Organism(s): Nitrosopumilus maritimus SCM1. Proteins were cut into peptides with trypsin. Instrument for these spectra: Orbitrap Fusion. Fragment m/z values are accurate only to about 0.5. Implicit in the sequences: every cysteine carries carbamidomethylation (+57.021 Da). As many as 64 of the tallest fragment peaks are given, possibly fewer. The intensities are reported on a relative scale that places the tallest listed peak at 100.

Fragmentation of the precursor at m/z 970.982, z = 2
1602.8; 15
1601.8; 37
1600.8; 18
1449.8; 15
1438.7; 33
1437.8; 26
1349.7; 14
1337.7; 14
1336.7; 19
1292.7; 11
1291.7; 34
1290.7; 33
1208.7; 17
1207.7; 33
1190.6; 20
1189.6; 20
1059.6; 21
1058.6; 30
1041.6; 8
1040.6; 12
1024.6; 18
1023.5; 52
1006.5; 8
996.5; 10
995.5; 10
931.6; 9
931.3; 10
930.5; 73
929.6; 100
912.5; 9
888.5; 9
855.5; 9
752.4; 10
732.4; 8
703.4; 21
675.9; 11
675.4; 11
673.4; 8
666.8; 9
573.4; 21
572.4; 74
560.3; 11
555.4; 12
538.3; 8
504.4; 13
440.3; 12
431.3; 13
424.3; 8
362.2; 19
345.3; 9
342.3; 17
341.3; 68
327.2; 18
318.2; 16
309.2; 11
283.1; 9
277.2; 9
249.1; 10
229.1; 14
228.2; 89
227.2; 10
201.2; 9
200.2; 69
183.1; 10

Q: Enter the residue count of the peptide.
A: Residues: 16.

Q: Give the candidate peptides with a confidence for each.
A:
- NIIYFTMEPEMPINTK | almost certain

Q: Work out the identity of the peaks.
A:
929.6 → y8
228.2 → b2
572.4 → y5
930.5 → y8 isotope
200.2 → a2
341.3 → b3
1291.7 → y11 isotope
1290.7 → y11
1438.7 → a12
1058.6 → y9
1437.8 → y12
573.4 → y5 isotope
703.4 → y6
1059.6 → y9 isotope
1189.6 → y10
362.2 → y3
1600.8 → y13
504.4 → b4
555.4 → y5-NH3
995.5 → b8-NH3
752.4 → b6
855.5 → a7
345.3 → y3-NH3
912.5 → y8-NH3

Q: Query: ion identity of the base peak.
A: m/z 929.6 is identified as y8, representing the last 8 residues (PEMPINTK), charge 1+.

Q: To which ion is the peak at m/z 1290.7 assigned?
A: mz=1290.7; ion=y11; description=the last 11 residues (TMEPEMPINTK), charge 1+

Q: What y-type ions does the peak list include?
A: y3, y5, y6, y8, y9, y10, y11, y12 and y13.